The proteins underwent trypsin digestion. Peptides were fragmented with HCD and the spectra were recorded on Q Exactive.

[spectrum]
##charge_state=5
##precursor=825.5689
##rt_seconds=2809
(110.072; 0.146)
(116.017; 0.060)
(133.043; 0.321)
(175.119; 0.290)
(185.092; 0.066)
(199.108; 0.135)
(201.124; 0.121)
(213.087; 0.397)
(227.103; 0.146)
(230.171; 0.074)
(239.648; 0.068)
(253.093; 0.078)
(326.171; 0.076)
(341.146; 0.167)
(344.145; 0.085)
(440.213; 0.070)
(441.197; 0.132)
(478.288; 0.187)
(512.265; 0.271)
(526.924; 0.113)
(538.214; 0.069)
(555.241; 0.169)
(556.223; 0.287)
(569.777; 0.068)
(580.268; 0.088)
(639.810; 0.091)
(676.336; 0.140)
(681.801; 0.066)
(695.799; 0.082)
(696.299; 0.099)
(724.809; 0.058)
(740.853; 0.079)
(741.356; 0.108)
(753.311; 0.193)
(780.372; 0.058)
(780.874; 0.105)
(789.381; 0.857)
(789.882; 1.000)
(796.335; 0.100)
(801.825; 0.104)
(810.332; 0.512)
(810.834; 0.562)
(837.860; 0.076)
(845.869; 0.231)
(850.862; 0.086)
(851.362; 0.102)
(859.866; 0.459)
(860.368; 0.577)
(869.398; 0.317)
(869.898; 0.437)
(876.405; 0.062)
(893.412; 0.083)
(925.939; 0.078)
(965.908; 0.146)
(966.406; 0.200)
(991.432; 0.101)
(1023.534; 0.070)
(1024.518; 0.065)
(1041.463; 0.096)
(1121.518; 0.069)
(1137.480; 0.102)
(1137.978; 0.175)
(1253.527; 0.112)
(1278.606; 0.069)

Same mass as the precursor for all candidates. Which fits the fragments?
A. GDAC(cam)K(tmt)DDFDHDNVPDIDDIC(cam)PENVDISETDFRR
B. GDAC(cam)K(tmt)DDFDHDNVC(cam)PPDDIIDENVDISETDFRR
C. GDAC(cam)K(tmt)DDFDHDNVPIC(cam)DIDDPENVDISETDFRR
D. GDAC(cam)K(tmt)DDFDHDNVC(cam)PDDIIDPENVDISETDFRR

Answer: A (GDAC(cam)K(tmt)DDFDHDNVPDIDDIC(cam)PENVDISETDFRR).

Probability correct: 99%
Ion assignments: y1 = 175.119; y3 = 478.288; y3 2+ = 239.648; y8 2+ = 512.265; y9 2+ = 569.777; y11 2+ = 676.336; y12 2+ = 740.853; y13 2+ = 789.381; y14 2+ = 869.398; y15 2+ = 925.939; b6 = 876.405; b7 = 991.432; b9 = 1253.527; b10 2+ = 695.799; b11 2+ = 753.311; b12 2+ = 810.332; b13 2+ = 859.866; b15 2+ = 965.908; b18 2+ = 1137.480; y7-NH3 = 893.412; y9-NH3 = 1121.518; y13-H2O 2+ = 780.372; y13-NH3 2+ = 780.874; b12-NH3 2+ = 801.825; b13-H2O 2+ = 850.862; b13-NH3 2+ = 851.362; PD-CO internal = 185.092; PE-CO internal = 199.108; IS internal = 201.124; PD internal = 213.087; PE internal = 227.103; DH internal = 253.093; PDI internal = 326.171; PEN internal = 341.146; DID internal = 344.145; PENV internal = 440.213; PDID internal = 441.197; PENVD internal = 555.241; PDIDD internal = 556.223; imm(H) = 110.072; imm(C(cam)) = 133.043; tag ion = 230.171; b10 2+ M+1 = 696.299; y12 2+ M+1 = 741.356; y13 2+ M+1 = 789.882; b12 2+ M+1 = 810.834; b13 2+ M+1 = 860.368; y14 2+ M+1 = 869.898; b15 2+ M+1 = 966.406; b18 2+ M+1 = 1137.978